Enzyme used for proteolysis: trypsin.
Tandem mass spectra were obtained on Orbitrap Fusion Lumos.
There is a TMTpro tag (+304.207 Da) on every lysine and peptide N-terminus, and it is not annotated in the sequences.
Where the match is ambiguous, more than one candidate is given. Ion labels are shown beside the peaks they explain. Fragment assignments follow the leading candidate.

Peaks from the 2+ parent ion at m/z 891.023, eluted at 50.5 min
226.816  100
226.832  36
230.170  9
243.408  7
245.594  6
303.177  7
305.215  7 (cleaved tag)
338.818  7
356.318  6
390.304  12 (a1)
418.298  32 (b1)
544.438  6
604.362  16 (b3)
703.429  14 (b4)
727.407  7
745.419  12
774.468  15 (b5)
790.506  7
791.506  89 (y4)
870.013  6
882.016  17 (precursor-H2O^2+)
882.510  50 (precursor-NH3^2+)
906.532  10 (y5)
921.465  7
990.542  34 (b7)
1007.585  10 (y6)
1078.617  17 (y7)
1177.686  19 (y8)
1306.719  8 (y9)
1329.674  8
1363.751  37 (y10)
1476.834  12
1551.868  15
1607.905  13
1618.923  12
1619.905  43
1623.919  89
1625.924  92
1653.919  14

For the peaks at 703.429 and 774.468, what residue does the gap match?
The spacing of 71.039 matches alanine (A), whose residue mass is 71.037.

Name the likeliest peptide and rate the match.
LGEVATDSKPR
Conf.: 0.99